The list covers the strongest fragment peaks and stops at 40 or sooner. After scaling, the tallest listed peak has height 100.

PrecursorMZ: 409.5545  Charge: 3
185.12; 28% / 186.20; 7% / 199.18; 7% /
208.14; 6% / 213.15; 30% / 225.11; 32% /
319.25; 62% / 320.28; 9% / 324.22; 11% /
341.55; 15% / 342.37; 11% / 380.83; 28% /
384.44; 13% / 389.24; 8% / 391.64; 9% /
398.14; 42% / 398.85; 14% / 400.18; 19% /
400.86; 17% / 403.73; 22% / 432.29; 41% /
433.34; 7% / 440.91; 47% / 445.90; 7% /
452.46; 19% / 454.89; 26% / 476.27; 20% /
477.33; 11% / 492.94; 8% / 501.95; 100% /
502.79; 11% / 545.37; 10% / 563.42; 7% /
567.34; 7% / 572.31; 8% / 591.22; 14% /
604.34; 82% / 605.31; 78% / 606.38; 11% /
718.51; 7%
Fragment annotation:
501.95 → y9++
319.25 → y3
398.14 → b7++
432.29 → y4
225.11 → b2
380.83 → y10+++
454.89 → b8++
403.73 → precursor-H2O+++
452.46 → y8++
324.22 → b3
545.37 → y5
389.24 → b7-H2O++
492.94 → y9-H2O++
445.90 → b8-H2O++
567.34 → b5
433.34 → y4 iso1
Sequence: SHVDKDLIGSR - 0.99
Calculated monoisotopic mass: 1225.6415 Da | Mass error: +0.1 ppm | Explained intensity: 47% | Bond coverage: 7 of 10 | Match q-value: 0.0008 | Neutral mass: 1225.642 Da | Residues whose order the peaks leave open: D4-K5, G9-R11

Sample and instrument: Organisms in this study: Bathymodiolus thermophilus and Bathymodiolus azoricus. Proteolysis was carried out with trypsin. Fragment tolerance: 0.5 m/z.